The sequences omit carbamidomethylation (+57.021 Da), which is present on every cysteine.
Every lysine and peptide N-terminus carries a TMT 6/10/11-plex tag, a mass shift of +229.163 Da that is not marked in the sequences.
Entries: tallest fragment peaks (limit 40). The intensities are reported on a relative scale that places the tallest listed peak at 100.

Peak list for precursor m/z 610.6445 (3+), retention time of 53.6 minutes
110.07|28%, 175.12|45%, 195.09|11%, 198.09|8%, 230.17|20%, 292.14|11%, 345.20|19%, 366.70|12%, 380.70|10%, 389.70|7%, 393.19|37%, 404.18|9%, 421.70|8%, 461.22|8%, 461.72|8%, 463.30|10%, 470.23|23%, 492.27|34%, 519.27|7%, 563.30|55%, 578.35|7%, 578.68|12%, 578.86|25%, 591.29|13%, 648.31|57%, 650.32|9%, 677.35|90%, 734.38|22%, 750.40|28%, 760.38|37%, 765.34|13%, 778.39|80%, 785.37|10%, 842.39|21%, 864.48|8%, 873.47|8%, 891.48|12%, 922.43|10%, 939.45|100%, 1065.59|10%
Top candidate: DFANTIPGHGGIMDR [high]
PTMs: only the fixed ones
Mass error: +1.3 ppm
Neutral mass: 1828.912 Da
Peak annotations: 175.12 is y1; 591.29 is y5; 648.31 is y6; 785.37 is y7; 393.19 is y7 2+; 842.39 is y8; 421.70 is y8 2+; 939.45 is y9; 470.23 is y9 2+; 345.20 is b1; 492.27 is b2; 563.30 is b3; 677.35 is b4; 778.39 is b5; 891.48 is b6; 922.43 is y9-NH3; 461.22 is y9-H2O 2+; 760.38 is b5-H2O; 873.47 is b6-H2O; 750.40 is a5; 195.09 is int. GH; 292.14 is int. PGH; 519.27 is int. PGHGGI; 110.07 is imm H; 230.17 is whole tag; 461.72 is y9-H2O 2+ isotope

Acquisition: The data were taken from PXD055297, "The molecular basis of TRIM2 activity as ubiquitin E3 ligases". The study covers Homo sapiens and Mus musculus. Recorded for this sample: method: TMT isobaric labelling, high pH reversed-phase fractionation, nanoLC-MS/MS DDA; fraction: fraction 11. The digesting enzyme was trypsin. Ions fragmented via HCD.